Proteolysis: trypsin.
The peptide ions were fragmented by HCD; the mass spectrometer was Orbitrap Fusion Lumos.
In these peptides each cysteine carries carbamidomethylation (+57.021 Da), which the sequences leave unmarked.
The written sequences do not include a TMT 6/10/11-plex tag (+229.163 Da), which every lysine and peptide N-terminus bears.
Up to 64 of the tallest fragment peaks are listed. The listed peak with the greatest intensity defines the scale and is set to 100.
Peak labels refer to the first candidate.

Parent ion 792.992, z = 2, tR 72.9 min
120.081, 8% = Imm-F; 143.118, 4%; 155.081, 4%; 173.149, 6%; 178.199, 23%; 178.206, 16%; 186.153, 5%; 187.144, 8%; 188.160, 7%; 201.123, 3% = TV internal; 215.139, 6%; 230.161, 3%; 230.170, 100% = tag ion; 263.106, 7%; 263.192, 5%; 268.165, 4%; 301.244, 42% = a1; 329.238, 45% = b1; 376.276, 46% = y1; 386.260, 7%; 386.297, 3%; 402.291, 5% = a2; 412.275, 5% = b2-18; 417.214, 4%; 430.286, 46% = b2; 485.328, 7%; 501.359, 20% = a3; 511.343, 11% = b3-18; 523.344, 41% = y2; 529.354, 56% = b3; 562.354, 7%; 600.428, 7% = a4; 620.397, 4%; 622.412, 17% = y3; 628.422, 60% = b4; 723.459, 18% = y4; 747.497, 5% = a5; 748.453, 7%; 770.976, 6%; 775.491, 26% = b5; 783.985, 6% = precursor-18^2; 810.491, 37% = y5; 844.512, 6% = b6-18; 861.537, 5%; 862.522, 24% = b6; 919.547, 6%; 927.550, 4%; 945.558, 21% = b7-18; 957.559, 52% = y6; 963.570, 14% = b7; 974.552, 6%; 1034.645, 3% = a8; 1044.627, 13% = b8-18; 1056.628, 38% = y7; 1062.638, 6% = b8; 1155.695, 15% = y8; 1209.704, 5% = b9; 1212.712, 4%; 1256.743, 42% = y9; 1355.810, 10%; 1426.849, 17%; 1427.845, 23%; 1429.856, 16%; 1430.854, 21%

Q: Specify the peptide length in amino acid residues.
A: Length: 10 residues.

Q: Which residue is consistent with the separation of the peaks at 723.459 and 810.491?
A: The interval measures 87.032 and matches serine (S), residue mass 87.032.

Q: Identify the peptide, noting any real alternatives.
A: VTVVFSTVFK
Posterior probability: 0.99